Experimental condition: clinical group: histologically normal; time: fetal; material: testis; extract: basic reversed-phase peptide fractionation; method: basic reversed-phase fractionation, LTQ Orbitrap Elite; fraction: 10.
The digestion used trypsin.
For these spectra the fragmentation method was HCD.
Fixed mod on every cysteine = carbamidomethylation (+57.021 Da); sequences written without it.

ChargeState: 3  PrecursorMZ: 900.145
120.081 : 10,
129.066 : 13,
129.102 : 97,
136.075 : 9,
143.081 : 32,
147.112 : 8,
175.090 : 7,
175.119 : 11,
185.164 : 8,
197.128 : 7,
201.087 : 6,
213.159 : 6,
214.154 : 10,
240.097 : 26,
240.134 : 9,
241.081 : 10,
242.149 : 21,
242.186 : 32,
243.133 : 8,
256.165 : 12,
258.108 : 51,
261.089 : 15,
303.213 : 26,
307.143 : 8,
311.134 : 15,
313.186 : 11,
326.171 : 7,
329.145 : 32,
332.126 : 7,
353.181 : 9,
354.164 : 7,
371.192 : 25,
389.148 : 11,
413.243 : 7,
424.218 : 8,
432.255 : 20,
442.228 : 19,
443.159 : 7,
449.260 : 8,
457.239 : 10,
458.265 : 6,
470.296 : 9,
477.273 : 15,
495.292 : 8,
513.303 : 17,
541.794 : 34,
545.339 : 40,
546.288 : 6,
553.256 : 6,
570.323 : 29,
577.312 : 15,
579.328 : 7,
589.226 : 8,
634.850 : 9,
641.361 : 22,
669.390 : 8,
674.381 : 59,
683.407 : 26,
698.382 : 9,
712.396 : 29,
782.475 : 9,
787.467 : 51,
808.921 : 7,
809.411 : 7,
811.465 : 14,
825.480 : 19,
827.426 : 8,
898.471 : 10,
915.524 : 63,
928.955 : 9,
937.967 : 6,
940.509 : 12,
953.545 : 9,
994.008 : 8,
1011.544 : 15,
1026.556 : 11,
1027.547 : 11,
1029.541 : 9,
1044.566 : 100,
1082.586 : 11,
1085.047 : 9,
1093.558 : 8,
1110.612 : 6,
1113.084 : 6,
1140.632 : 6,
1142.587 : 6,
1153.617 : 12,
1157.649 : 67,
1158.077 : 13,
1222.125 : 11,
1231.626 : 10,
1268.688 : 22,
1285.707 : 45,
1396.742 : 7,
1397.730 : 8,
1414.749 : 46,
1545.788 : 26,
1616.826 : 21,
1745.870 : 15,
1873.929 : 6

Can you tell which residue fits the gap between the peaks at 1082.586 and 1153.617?
It works out to 71.031, which fits alanine (A) (residue mass 71.037).

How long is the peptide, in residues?
The peptide has 22 residues.

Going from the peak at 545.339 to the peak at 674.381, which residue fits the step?
With a residue mass of 129.043, glutamate (E) matches the gap of 129.042.

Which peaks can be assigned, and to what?
147.112 -> y1 +K; 303.213 -> y2 +R; 432.255 -> y3 +E; 545.339 -> y4 +L; 674.381 -> y5 +E; 787.467 -> y6 +L; 915.524 -> y7 +Q; 458.265 -> y7++; 1044.566 -> y8 +E; 1157.649 -> y9 +L; 579.328 -> y9++; 1285.707 -> y10 +Q; 1414.749 -> y11 +E; 1545.788 -> y12 +M; 1616.826 -> y13 +A; 808.921 -> y13++; 1745.870 -> y14 +E; 1873.929 -> y15 +Q; 994.008 -> y16++ +L; 1093.558 -> y18++ +QA; 1158.077 -> y19++ +E; 1222.125 -> y20++ +K; 143.081 -> b1 +(carb)-V; 256.165 -> b2 +L; 513.303 -> b4 +KE; 641.361 -> b5 +Q; 712.396 -> b6 +A; 825.480 -> b7 +L; 413.243 -> b7++; 953.545 -> b8 +Q; 477.273 -> b8++; 1082.586 -> b9 +E; 541.794 -> b9++; 1153.617 -> b10 +A; 577.312 -> b10++; 129.102 -> y1-H2O; 449.260 -> y7-H2O++; 1026.556 -> y8-H2O; 1027.547 -> y8-NH3; 1140.632 -> y9-NH3; 570.323 -> y9-H2O++; 1268.688 -> y10-NH3; 634.850 -> y10-NH3++; 1396.742 -> y11-H2O; 1397.730 -> y11-NH3; 928.955 -> y15-NH3++; 1085.047 -> y18-NH3++; 495.292 -> b4-H2O; 201.087 -> internal EA; 214.154 -> internal LQ-CO; 240.097 -> internal EQ-H2O; 242.149 -> internal LQ; 242.186 -> internal LK; 243.133 -> internal LE; 258.108 -> internal EQ; 261.089 -> internal ME; 311.134 -> internal EQA-H2O; 313.186 -> internal QAL; 329.145 -> internal EQA; 332.126 -> internal EAM; 353.181 -> internal LQE-H2O; 371.192 -> internal LQE; 389.148 -> internal MEQ; 442.228 -> internal EQAL; 457.239 -> internal KEQA

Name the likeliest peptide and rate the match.
(carb)-VLKEQALQEAMEQLEQLELERK, firm

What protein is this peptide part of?
Switch-associated protein 70 (SWAP70, Q9UH65), residues 490 to 511.